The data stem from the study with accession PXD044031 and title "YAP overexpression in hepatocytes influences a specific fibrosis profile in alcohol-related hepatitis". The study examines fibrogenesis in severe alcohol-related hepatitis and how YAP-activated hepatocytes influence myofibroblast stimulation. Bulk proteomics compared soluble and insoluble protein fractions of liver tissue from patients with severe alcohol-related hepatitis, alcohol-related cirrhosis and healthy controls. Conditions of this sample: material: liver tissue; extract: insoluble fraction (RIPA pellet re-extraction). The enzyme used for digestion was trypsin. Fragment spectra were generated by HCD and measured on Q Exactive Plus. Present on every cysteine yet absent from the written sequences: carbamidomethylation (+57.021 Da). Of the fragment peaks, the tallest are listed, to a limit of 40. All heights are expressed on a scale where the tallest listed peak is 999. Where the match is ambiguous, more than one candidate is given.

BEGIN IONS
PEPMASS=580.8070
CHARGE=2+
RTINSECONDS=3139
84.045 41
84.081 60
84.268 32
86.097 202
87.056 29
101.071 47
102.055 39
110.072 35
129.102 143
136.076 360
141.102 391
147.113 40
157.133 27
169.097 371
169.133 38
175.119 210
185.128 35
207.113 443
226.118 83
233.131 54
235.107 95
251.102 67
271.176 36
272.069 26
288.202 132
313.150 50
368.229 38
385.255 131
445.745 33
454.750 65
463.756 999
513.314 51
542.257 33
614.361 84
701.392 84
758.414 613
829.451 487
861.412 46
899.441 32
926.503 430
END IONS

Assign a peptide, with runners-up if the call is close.
1. AYPAGSTQPIR (0.99)

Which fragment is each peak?
175.119: y1 +R, 288.202: y2 +I, 385.255: y3 +P, 513.314: y4 +Q, 614.361: y5 +T, 701.392: y6 +S, 758.414: y7 +G, 829.451: y8 +A, 926.503: y9 +P, 463.756: y9^2+, 235.107: b2 +AY, 271.176: y2-17, 368.229: y3-17, 454.750: y9-18^2+, 207.113: a2, 141.102: internal-PA-28, 169.097: internal-PA, 226.118: internal-QP, 313.150: internal-PAGS, 542.257: internal-PAGSTQ, 84.045: Q-17 immonium, 86.097: L/I immonium, 101.071: Q immonium, 136.076: Y immonium

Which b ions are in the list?
b2.